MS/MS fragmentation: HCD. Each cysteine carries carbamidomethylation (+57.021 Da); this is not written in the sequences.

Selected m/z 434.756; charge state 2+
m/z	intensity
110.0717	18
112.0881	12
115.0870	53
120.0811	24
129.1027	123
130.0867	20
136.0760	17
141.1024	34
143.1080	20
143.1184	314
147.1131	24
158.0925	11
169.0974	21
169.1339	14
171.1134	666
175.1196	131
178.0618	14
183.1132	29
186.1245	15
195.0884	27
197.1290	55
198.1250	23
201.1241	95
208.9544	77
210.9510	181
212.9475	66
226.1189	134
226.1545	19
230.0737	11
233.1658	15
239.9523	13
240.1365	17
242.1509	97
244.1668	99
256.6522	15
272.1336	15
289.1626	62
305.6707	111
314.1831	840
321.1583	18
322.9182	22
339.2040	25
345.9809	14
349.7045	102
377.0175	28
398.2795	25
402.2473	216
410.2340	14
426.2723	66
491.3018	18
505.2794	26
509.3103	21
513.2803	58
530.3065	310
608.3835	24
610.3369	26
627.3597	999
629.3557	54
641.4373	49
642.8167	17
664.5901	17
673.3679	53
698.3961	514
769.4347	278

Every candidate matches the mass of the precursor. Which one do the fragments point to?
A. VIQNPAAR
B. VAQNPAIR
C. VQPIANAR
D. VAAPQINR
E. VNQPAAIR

(D)

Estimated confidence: near certain, 99%
Labelled peaks: 112.0881 (immonium R-NH3), 141.1024 (int AP-CO), 143.1184 (a(2)), 158.0925 (y(1)-NH3), 169.0974 (int AP), 171.1134 (b(2)), 175.1196 (y(1)), 198.1250 (int PQ-CO), 226.1189 (int PQ), 240.1365 (int AAP), 242.1509 (b(3)), 272.1336 (y(2)-NH3), 289.1626 (y(2)), 305.6707 (y(5)-NH3²⁺), 314.1831 (y(5)²⁺), 339.2040 (b(4)), 349.7045 (y(6)²⁺), 402.2473 (y(3)), 513.2803 (y(4)-NH3), 530.3065 (y(4)), 610.3369 (y(5)-NH3), 627.3597 (y(5)), 698.3961 (y(6)), 769.4347 (y(7))